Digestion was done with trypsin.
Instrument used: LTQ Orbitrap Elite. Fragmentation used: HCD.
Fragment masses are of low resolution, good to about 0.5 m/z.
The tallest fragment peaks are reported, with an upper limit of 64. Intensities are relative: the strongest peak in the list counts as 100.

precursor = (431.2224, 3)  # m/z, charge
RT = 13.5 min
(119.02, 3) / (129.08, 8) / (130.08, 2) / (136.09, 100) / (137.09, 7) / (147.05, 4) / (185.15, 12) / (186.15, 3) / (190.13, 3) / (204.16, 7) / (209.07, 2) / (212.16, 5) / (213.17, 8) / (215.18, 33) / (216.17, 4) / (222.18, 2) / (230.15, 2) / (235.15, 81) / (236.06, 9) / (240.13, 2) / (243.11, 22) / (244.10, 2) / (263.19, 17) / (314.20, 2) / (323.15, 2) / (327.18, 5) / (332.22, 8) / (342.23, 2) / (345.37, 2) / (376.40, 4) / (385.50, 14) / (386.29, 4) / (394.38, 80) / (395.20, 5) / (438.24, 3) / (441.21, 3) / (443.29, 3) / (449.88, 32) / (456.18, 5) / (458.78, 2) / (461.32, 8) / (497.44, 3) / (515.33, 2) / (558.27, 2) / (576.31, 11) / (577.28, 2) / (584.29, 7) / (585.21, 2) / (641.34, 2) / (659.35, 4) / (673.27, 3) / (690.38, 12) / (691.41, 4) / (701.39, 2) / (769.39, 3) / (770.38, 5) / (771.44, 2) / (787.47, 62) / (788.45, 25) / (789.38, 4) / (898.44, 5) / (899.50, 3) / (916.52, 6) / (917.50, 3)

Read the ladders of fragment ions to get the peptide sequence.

A neutral mass of 1290.645 Da follows from the precursor at m/z 431.2224 with charge 3+.

y series, read from the C-terminus, beginning at water plus a proton (19.018):
y2 204.16: +185.14 = a mass that would fit A + N, or G + K/Q
y3 332.22: +128.06 = K/Q
y4 461.32: +129.10 = E
y5 576.31: +114.99 = D
y6 690.38: +114.07 = N
y7 787.47: +97.09 = P
y8 916.52: +129.05 = E
Whole peptide (MH+) minus the last y ion: 375.13 = residues not identified by this step

b ions read from the N-terminal end; the starting point is a proton (1.007):
b2 263.19: +262.18 = a mass that would fit D + F, or D + M(+15.99), or M + M, or V + Y
b3 376.40: +113.21 = L/I

Partial sequence: [262.18]LEPNDE(K/Q)[185.14]. Any L could be I.

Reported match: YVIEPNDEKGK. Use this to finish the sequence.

YV weighs 262.132, for the gap of 262.18.
GK weighs 185.116, for the gap of 185.14.
The whole peptide comes to 1290.646 Da, against 1290.645 measured.

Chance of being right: 0.99
Annotation: 129.08 is y1-H2O, 136.09 is imm. Y, 204.16 is y2, 235.15 is a2, 263.19 is b2, 332.22 is y3, 376.40 is b3, 385.50 is y7-H2O(2+), 394.38 is y7(2+), 443.29 is y4-H2O, 449.88 is y8-H2O(2+), 461.32 is y4, 515.33 is y9(2+), 576.31 is y5, 577.28 is y5+i, 690.38 is y6, 691.41 is y6+i, 769.39 is y7-H2O, 770.38 is y7-NH3, 771.44 is y7-NH3+i, 787.47 is y7, 788.45 is y7+i, 898.44 is y8-H2O, 916.52 is y8, 917.50 is y8+i